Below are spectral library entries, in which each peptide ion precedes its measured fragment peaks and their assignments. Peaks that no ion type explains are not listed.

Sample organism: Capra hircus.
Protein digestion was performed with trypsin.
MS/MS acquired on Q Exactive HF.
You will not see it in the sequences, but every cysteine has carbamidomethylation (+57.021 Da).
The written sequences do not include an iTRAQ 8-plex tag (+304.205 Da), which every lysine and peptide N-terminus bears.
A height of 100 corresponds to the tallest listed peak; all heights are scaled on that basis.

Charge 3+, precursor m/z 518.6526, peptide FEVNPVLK
> 102.055, 14 [Imm-E]
> 169.133, 44 [internal PV-CO]
> 197.128, 14 [internal PV]
> 211.108, 5 [internal EV-H2O]
> 214.119, 9 [internal VN]
> 229.119, 3 [internal EV]
> 305.208, 19 [tag ion]
> 311.172, 2 [internal VNP]
> 380.763, 2 [y4++]
> 424.282, 10 [a1+]
> 451.315, 57 [y1+]
> 452.275, 50 [b1+]
> 553.324, 16 [a2+]
> 564.398, 65 [y2+]
> 581.319, 100 [b2+]
> 652.396, 8 [a3+]
> 662.378, 3 [b3-H2O+]
> 663.468, 9 [y3+]
> 680.388, 41 [b3+]
> 766.438, 8 [a4+]
> 776.423, 2 [b4-H2O+]
> 777.402, 6 [b4-NH3+]
> 794.431, 84 [b4+]
Confidence in the match: 99%